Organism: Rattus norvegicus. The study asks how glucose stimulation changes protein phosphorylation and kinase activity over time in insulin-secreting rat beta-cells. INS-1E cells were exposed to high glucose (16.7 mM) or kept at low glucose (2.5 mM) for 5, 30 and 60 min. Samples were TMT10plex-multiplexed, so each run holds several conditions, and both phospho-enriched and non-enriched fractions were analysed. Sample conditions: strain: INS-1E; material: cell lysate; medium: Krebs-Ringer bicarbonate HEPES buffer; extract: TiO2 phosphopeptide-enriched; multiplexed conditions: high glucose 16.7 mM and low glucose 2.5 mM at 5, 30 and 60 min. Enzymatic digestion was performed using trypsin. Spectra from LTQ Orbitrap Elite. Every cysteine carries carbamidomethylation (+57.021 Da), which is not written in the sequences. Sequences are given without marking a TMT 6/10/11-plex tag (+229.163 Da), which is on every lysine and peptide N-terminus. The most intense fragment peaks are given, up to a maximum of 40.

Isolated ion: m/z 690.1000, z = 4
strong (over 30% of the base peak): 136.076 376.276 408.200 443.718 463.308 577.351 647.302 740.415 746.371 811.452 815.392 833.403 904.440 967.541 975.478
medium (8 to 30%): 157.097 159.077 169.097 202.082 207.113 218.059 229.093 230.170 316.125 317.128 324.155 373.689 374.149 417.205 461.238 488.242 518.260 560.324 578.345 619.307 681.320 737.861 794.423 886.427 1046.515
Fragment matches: 376.276 (y1 +K), 463.308 (y2 +S), 577.351 (y3 +N), 740.415 (y4 +Y), 811.452 (y5 +A), 967.541 (y7 +GV), 461.238 (b2 +CA), 518.260 (b3 +G), 647.302 (b4 +E), 746.371 (b5 +V), 833.403 (b6 +S), 904.440 (b7 +A), 975.478 (b8 +A), 1046.515 (b9 +A), 560.324 (y3-17), 794.423 (y5-17), 815.392 (b6-18), 886.427 (b7-18), 619.307 (a4), 157.097 (GV internal), 159.077 (SA internal), 202.082 (SN internal), 218.059 (CG internal), 229.093 (NN internal), 316.125 (SNN internal), 317.128 (CGV internal), 374.149 (CGVG internal), 136.076 (imm(Y)), 230.170 (tag ion)
Best match: CAGEVSAAASNNICGVGVAYNSK
Confidence: 99%
PTMs: only the fixed ones
Elemental formula: C109[13C]8H191N31[15N]2O39S2
Error: +3.0 ppm
Backbone bonds with an ion: 14 of 22
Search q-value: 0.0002
Protein: Neuroendocrine convertase 2 (Pcsk2, P28841)
Location: 211-233
Measured neutral mass: 2756.371 Da
Residues the ladder does not order: C1-A2, S10-V16, G17-V18